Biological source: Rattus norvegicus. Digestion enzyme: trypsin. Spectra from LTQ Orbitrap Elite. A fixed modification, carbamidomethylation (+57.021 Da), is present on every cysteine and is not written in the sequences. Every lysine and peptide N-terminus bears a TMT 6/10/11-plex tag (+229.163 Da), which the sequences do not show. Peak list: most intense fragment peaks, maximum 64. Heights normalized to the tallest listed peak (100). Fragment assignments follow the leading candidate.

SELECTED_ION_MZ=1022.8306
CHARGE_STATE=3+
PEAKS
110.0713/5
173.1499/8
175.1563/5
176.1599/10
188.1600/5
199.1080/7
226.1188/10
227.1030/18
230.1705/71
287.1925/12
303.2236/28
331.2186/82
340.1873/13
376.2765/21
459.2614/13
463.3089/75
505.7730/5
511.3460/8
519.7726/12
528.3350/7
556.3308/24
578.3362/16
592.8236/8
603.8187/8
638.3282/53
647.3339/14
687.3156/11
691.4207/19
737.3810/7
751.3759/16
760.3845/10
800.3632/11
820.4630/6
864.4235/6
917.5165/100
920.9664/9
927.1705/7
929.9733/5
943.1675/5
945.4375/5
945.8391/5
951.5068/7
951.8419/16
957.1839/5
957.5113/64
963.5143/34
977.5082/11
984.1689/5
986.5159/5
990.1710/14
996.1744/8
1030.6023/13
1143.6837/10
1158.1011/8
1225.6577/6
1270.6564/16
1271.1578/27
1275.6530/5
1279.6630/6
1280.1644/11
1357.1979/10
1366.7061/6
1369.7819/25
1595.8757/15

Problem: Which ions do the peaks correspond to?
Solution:
m/z 376.2765: y1
m/z 463.3089: y2
m/z 578.3362: y3
m/z 691.4207: y4
m/z 820.4630: y5
m/z 917.5165: y6
m/z 459.2614: y6^2+
m/z 1030.6023: y7
m/z 1143.6837: y8
m/z 1369.7819: y10
m/z 1595.8757: y12
m/z 331.2186: b1
m/z 556.3308: b3
m/z 519.7726: b7-98^2+
m/z 603.8187: b9-98^2+
m/z 687.3156: b10-98^2+
m/z 800.3632: b12-98^2+
m/z 303.2236: a1
m/z 528.3350: a3
m/z 990.1710: p-98^3+
m/z 199.1080: int PE-28
m/z 226.1188: int PQ
m/z 227.1030: int PE
m/z 340.1873: int PEL
m/z 230.1705: intact tag

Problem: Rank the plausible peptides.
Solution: TPQPCS[Phospho]RPAS[Phospho]PEPELLPELDSK, probability 0.99

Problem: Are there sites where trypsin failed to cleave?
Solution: Zero missed sites.